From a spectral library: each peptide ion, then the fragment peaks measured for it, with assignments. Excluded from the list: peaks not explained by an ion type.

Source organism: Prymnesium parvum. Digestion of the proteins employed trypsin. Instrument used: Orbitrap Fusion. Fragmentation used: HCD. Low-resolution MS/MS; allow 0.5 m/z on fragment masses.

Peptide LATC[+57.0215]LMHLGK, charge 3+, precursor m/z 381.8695
858.42, 21% "y7+"; 698.45, 35% "y6+"; 585.32, 38% "y5+"
454.32, 47% "y4+"; 436.28, 8% "y4-H2O+"; 429.72, 9% "y7++"
405.22, 8% "b7-H2O++"; 317.26, 42% "y3+"; 204.20, 46% "y2+"
185.17, 21% "b2+"; 157.20, 58% "a2+"; 147.13, 20% "y1+"
129.20, 33% "y1-H2O+"; 110.15, 100% "immonium H"
P(correct): 99%

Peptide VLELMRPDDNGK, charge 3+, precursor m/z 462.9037
742.30, 14% "b6+"; 645.16, 18% "y6+"; 644.35, 18% "y11++"
587.70, 32% "y10++"; 433.16, 15% "y4+"; 430.09, 8% "y11+++"
318.22, 20% "y3+"; 301.20, 17% "y3-NH3+"; 213.28, 20% "b2+"
204.17, 37% "y2+"; 185.14, 100% "a2+"; 147.17, 36% "y1+"
129.08, 78% "y1-H2O+"
P(correct): 99%

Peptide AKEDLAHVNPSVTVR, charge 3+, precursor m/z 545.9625
1008.59, 14% "y9+"; 872.61, 11% "y8+ iso1"; 871.52, 44% "y8+"
773.45, 28% "y7+ iso1"; 772.45, 80% "y7+"; 765.35, 17% "b7+"
718.87, 29% "y13++"; 709.81, 10% "y13-H2O++"; 659.40, 25% "y6+ iso1"
658.41, 100% "y6+"; 654.42, 18% "y12++"; 561.30, 20% "y5+"
504.85, 20% "y9++"; 474.32, 21% "y4+"; 383.12, 19% "b7++"
375.21, 12% "y3+"; 329.16, 24% "b3+"; 200.19, 33% "b2+"
183.14, 15% "b2-NH3+"; 175.10, 28% "y1+"; 157.15, 26% "y1-H2O+"
P(correct): 99%

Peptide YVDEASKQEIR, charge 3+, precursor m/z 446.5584
1075.59, 2% "y9+"; 831.53, 12% "y7+"; 760.48, 21% "y6+"
673.46, 10% "y5+"; 546.24, 2% "y4+ iso1"; 545.34, 23% "y4+"
538.32, 6% "y9++"; 528.27, 4% "y4-NH3+"; 417.24, 7% "y3+"
416.22, 6% "y7++"; 380.81, 4% "y6++"; 337.22, 2% "y5++"
288.24, 20% "y2+"; 270.18, 2% "y2-H2O+"; 263.09, 2% "b2+"
245.07, 21% "b2-H2O+"; 235.14, 33% "a2+"; 175.11, 14% "y1+"
136.10, 100% "immonium Y"
P(correct): 99%